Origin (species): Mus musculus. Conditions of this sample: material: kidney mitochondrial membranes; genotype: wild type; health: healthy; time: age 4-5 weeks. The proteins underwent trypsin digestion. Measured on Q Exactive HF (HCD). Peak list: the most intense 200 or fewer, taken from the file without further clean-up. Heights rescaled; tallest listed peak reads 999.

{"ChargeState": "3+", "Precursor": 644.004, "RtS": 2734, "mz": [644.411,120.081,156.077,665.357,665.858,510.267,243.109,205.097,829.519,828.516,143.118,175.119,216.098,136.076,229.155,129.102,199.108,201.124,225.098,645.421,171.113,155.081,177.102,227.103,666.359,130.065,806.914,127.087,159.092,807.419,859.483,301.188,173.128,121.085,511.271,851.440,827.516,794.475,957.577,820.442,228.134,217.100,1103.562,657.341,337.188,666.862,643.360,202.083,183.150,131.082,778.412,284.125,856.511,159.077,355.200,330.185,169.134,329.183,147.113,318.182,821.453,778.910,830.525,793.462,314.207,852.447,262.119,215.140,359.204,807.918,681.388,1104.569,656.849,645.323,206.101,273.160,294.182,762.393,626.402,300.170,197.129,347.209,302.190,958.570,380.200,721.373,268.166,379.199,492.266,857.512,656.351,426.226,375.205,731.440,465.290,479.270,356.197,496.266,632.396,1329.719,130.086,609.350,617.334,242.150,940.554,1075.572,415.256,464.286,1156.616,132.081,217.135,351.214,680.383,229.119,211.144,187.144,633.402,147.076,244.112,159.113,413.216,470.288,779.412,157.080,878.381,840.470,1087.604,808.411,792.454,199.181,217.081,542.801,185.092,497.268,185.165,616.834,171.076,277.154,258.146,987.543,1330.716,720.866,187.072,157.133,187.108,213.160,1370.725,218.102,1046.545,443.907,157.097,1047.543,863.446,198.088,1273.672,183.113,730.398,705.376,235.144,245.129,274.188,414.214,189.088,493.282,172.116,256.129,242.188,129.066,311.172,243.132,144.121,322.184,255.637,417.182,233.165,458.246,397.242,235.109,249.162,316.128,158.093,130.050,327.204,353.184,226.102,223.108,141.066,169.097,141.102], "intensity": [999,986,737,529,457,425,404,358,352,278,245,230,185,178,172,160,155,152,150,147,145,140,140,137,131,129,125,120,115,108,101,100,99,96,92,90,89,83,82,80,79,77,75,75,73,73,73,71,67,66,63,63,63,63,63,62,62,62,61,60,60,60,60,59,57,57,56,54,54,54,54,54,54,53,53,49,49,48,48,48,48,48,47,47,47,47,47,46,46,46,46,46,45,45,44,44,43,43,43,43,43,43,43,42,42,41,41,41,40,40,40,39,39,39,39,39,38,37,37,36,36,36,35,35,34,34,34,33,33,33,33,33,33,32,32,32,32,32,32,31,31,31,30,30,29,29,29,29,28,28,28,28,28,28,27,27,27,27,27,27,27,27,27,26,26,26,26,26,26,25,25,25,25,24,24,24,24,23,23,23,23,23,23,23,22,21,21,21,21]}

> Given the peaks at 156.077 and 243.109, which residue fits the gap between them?
They sit 87.032 apart, and that matches serine (S) (residue mass 87.032).

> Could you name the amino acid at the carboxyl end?
H, histidine.

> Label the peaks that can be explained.
120.08 imm(F)
121.09 imm(F) isotope
127.09 GP-CO internal
143.12 GL-CO internal
144.12 GL-CO internal isotope
155.08 GP internal
156.08 y1
157.08 y1 isotope
171.11 GL internal
172.12 GL internal isotope
173.13 LS-CO internal
177.10 a2
183.11 LS-H2O internal
199.11 PE-CO internal
201.12 LS internal
205.10 b2
206.10 b2 isotope
217.14 PF-CO internal
225.10 y2-H2O
226.10 y2-H2O isotope
227.10 PE internal
228.13 GLG internal
243.11 y2
244.11 y2 isotope
245.13 PF internal
255.64 y5^2+
258.15 GLS internal
268.17 LGP internal
284.13 GPE internal
300.17 b3-H2O
318.18 b3
347.21 a4
351.21 PPR internal
355.20 PGLS internal
356.20 y3
375.21 b4
413.22 y4
426.23 y8^2+
479.27 PPRQ internal
492.27 y5-H2O
510.27 y5
511.27 y5 isotope
616.83 y11^2+
617.33 y11^2+ isotope
656.35 y12-H2O^2+
656.85 y12-NH3^2+
657.34 y6
665.36 y12^2+
665.86 y12^2+ isotope
666.36 y12^2+ 2nd isotope
666.86 y12^2+ 3rd isotope
720.87 y13-H2O^2+
721.37 y13-NH3^2+
778.41 y14^2+
778.91 y14^2+ isotope
779.41 y14^2+ 2nd isotope
806.91 y15^2+
807.42 y15^2+ isotope
807.92 y15^2+ 2nd isotope
851.44 y8
852.45 y8 isotope
863.45 y16^2+
1273.67 b12
1329.72 y12
1330.72 y12 isotope

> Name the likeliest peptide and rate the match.
1) FGLGPEPPRQPPFPGLSH (99%)